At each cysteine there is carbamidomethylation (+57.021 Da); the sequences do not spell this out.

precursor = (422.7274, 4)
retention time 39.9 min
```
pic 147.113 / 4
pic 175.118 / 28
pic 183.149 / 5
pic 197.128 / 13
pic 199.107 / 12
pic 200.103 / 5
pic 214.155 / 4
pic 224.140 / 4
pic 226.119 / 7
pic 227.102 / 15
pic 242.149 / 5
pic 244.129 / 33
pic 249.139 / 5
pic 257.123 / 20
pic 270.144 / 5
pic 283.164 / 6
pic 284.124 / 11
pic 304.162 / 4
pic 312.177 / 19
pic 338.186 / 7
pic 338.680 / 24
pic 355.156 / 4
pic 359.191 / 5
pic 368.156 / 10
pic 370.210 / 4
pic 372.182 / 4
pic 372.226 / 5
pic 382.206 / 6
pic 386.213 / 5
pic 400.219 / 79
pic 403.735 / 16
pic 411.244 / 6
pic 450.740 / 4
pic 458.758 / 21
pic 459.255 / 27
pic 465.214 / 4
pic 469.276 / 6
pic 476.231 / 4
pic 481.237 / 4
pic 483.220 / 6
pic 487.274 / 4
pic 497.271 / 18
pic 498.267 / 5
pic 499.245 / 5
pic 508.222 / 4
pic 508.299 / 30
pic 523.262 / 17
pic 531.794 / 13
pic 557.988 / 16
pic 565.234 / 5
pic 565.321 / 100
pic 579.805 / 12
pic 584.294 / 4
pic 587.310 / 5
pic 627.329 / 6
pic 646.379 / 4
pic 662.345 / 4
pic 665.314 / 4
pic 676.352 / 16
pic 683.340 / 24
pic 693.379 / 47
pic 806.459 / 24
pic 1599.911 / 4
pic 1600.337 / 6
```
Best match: KDGVPEGAQLQGPVHR
Reliability: 99%
Modifications: none | Chemical formula: C72H118N24O23 | Theoretical neutral mass: 1686.8802 Da | Mass error: +0.2 ppm | Matched intensity: 76%
Matched peaks:
y1	175.12
int(VP)	197.13
int(AQ)	200.10
int(QL-CO)	214.16
b2-H2O	226.12
b2-NH3	227.10
int(QL)	242.15
b2	244.13
b5++	249.14
int(GAQ)	257.12
y5++	283.16
b3-NH3	284.12
y2	312.18
y6-NH3++	338.68
int(QLQ)	370.21
a4	372.23
b4-H2O	382.21
b4	400.22
y7++	403.74
y3	411.24
y8-NH3++	459.26
a5	469.28
int(PEGAQ)	483.22
b5	497.27
b10++	498.27
y4	508.30
y10++	531.79
y5	565.32
y11-H2O++	587.31
y6-NH3	676.35
b7	683.34
y6	693.38
y7	806.46

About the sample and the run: This one is from Homo sapiens. Sample details: strain: NB4; material: cells; medium: RPMI-1640; method: label-free nanoLC-MS/MS, Q Exactive, Top10 HCD. Precursor fragmentation: HCD.